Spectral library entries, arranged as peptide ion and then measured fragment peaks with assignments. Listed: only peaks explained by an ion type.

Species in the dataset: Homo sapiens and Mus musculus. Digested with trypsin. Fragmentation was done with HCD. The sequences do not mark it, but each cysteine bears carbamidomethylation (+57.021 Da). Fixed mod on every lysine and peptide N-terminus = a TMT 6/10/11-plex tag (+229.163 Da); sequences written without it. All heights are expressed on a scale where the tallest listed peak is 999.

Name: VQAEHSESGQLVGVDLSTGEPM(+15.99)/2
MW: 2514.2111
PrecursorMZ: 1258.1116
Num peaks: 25
166.053 213 y1+
199.108 176 y2-CH4SO+
230.170 65 cleaved tag
263.106 999 y2+
272.124 45 internal GVD
329.239 61 b1+
374.138 42 y3-H2O+
457.297 75 b2+
528.334 58 b3+
657.377 195 b4+
689.849 43 b11-NH3++
698.356 158 b11++
698.858 199 b11++ isotope
747.892 50 b12++
748.390 59 b12++ isotope
766.444 51 a5+
776.399 41 b13++
794.435 141 b5+
881.468 73 b6+
1010.508 87 b7+
1154.558 45 b9+
1282.617 125 b10+
1283.622 126 b10+ isotope
1395.698 81 b11+
1396.704 88 b11+ isotope
Match confidence: high
Runners-up: VQAEHSESGQLVGVDLSTGEP(+15.99)M, very low

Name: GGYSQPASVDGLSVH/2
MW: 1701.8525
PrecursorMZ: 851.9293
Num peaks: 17
110.071 263 imm H
156.076 999 y1+
230.169 612 cleaved tag
255.145 149 y2+
342.176 112 y3+
344.212 71 b2+
479.280 88 a3+
507.275 181 b3+
512.283 81 y5+
594.311 188 b4+
694.371 204 a5+
722.366 928 b5+
890.454 199 b7+
959.468 80 b8-H2O+
977.481 181 b8+
1191.577 185 b10+
1248.602 155 b11+
Match confidence: very high

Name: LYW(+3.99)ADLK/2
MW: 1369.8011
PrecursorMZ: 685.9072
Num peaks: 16
136.076 79 imm Y
230.169 999 cleaved tag
315.258 215 a1+
343.253 338 b1+
376.275 299 y1+
489.359 479 y2+
506.317 80 b2+
604.387 88 y3+
668.397 111 a3+
675.421 143 y4+
696.393 122 b3+
767.423 64 b4+
865.501 79 y5+
882.452 389 b5+
995.544 59 b6+
1028.554 256 y6+
Match confidence: high